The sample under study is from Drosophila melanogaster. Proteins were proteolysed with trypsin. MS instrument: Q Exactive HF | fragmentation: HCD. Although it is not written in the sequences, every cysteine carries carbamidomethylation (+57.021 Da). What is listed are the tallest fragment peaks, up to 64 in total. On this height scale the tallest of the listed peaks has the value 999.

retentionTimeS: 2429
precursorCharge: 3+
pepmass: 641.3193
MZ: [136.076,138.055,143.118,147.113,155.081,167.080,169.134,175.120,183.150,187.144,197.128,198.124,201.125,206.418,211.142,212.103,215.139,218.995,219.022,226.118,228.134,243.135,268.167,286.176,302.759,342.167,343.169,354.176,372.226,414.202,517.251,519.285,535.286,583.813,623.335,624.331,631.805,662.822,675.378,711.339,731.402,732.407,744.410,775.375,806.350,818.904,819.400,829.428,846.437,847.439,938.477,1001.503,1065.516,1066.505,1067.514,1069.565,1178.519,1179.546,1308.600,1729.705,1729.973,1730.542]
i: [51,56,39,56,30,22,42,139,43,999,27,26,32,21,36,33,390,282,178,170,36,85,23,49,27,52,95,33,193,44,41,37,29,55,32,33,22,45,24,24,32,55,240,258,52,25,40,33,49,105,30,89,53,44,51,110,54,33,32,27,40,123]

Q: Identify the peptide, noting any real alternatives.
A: TLASPQQEEGHPQFPQK
Estimated confidence: 99%

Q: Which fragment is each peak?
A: 147.113 y1 | 187.144 a2 | 197.128 b2-H2O | 198.124 internal PQ-CO | 215.139 b2 | 226.118 internal PQ | 268.167 b3-H2O | 286.176 b3 | 354.176 internal PQQ | 372.226 y3 | 519.285 y4 | 662.822 y11++ | 744.410 y6 | 775.375 y13++ | 818.904 y14++ | 819.400 y14++ isotope | 938.477 y8 | 1067.514 y9 | 1179.546 y10-NH3

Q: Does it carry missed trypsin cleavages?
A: None.